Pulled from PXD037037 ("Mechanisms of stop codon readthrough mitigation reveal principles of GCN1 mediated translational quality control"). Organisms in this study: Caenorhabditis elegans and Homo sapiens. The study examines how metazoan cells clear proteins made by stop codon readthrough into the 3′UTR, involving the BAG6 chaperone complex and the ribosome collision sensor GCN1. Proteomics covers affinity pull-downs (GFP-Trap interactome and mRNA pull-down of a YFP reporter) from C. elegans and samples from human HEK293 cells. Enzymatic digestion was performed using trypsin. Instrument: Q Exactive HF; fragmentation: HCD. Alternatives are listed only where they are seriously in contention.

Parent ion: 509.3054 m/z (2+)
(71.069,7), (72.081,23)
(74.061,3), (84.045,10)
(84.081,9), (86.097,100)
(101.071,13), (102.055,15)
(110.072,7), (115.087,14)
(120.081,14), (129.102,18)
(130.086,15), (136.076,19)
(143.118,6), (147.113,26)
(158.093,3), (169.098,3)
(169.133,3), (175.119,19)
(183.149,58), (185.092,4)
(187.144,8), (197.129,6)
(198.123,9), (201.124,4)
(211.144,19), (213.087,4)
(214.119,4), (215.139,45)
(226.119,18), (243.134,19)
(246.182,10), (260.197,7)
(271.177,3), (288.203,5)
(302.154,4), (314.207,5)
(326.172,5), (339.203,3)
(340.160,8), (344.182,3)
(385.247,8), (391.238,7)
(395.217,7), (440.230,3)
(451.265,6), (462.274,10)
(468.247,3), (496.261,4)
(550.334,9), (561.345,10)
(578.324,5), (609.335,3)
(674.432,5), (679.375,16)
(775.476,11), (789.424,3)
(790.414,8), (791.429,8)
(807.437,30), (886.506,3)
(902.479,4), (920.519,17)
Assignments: 72.08 imm V, 74.06 imm T, 84.05 imm E-H2O, 84.08 imm K-NH3, 86.10 imm L/I, 102.06 imm E, 129.10 y1-H2O+, 130.09 y1-NH3+, 147.11 y1+, 215.14 a2+, 243.13 b2+, 260.20 y2+, 302.15 int VAM, 314.21 int TIV, 326.17 b3-H2O+, 344.18 b3+, 385.25 int TIVA, 391.24 y3+, 462.27 y4+, 561.35 y5+, 674.43 y6+, 775.48 y7+, 886.51 y8-H2O+
Call: LETIVAMLK (99%)
Mods: none | Matched intensity: 48% | Bonds covered: 7 of 8 | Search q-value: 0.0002 | Protein match: Chondroitin sulfate proteoglycan 4 (cpg-24, Q8WSN8) | Species: Caenorhabditis elegans | Measured neutral mass: 1016.596 Da | Stretches of unproven order: L1-E2